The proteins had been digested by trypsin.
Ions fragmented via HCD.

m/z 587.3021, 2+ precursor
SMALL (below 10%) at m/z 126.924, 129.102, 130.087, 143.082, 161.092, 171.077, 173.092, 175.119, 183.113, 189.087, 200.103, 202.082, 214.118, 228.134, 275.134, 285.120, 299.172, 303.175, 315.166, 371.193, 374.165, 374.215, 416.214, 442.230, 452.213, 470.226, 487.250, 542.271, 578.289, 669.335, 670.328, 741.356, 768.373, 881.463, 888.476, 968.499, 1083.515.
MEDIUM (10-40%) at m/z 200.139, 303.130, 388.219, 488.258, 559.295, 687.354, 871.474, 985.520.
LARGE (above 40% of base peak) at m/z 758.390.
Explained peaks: 175.12 [y1], 303.18 [y2], 374.22 [y3], 488.26 [y4], 559.30 [y5], 687.35 [y6], 758.39 [y7], 871.47 [y8], 985.52 [y9], 189.09 [b2], 303.13 [b3], 416.21 [b4], 487.25 [b5], 542.27 [y5-NH3], 670.33 [y6-NH3], 968.50 [y9-NH3], 171.08 [b2-H2O], 285.12 [b3-H2O], 470.23 [b5-NH3], 161.09 [a2], 275.13 [a3], 388.22 [a4], 200.10 [int. AQ], 200.14 [int. NI-CO], 202.08 [int. SN], 228.13 [int. NI], 299.17 [int. NIA], 315.17 [int. SNI]
Candidate sequences:
1) TSNIAQANAQR [0.99]
Mods: none | Chemical formula: C46H80N18O18 | Calculated monoisotopic mass: 1172.5898 Da | Mass error: -0.1 ppm | Matched intensity: 87% | Bonds covered: 9 of 10 | Order not shown by the fragments: T1-S2